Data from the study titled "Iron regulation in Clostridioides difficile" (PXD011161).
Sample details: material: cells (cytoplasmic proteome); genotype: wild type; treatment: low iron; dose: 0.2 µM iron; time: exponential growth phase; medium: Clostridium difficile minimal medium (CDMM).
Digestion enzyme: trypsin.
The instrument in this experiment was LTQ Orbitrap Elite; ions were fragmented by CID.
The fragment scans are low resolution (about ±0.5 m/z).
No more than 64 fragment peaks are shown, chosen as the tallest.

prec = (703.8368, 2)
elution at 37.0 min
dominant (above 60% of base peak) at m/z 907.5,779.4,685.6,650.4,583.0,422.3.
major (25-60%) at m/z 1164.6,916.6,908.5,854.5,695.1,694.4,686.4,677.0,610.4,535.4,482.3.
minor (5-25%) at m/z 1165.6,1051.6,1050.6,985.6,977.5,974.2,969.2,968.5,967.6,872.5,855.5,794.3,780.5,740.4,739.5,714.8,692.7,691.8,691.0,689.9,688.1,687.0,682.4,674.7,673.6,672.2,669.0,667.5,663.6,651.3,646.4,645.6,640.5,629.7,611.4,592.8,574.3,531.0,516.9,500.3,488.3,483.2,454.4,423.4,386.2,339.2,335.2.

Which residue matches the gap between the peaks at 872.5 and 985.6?
The match is leucine or isoleucine (L/I): gap 113.1, residue mass 113.1.

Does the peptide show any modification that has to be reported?
Yes, this peptide has methylation on E4.

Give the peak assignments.
ion	m/z
y3	335.2
y4	422.3
y5	535.4
y6	650.4
y7	779.4
y8	907.5
y8^2	454.4
y9	1050.6
y10	1164.6
y10^2	583.0
b4	500.3
b7	872.5
b8	985.6
b3-H2O	339.2
b4-H2O	482.3
b5-H2O	610.4
b6-H2O	739.5
b7-H2O	854.5
b8-H2O	967.6
p-H2O^2	695.1
y4+i	423.4
y6+i	651.3
y7+i	780.5
b7-H2O+i	855.5
y8+i	908.5
y9+i	1051.6
y10+i	1165.6

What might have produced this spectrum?
EINE[+14.0157]QEDLSTSK (90%)

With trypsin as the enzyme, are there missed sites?
The peptide contains none.

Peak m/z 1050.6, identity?
m/z 1050.6 is identified as y9, representing the last 9 residues (EQEDLSTSK), charge 1+.